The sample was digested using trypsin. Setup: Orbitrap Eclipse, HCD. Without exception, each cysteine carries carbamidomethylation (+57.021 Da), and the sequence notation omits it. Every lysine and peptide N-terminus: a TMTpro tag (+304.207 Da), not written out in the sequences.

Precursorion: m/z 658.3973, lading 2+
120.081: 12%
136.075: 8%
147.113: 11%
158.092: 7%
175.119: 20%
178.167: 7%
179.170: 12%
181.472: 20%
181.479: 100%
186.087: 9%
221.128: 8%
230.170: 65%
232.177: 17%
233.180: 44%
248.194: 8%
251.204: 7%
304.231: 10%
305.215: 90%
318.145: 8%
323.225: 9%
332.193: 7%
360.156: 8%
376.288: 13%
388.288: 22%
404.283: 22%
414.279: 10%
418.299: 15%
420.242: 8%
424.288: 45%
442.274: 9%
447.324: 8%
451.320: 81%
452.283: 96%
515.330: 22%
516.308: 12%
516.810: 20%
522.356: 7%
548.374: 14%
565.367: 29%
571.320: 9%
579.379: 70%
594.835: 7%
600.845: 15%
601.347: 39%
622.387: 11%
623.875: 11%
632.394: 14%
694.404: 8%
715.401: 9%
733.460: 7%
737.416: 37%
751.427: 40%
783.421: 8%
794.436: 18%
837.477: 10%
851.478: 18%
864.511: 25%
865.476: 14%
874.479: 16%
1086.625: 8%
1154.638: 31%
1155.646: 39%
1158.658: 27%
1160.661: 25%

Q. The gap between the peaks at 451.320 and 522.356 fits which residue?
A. Gap 71.036: alanine (A), residue mass 71.037.

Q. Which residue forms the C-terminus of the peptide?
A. Lysine, K.

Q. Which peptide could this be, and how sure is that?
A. FIGDGAK
ID confidence: firm

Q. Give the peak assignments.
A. {"y(1)": 451.320, "y(2)": 522.356, "y(3)": 579.379, "y(4)": 694.404, "y(5)": 751.427, "y(6)": 864.511, "b(1)": 452.283, "b(2)": 565.367, "b(3)": 622.387, "b(4)": 737.416, "b(5)": 794.436, "b(6)": 865.476, "a(1)": 424.288, "a(6)": 837.477, "F immonium": 120.081, "intact tag": 305.215}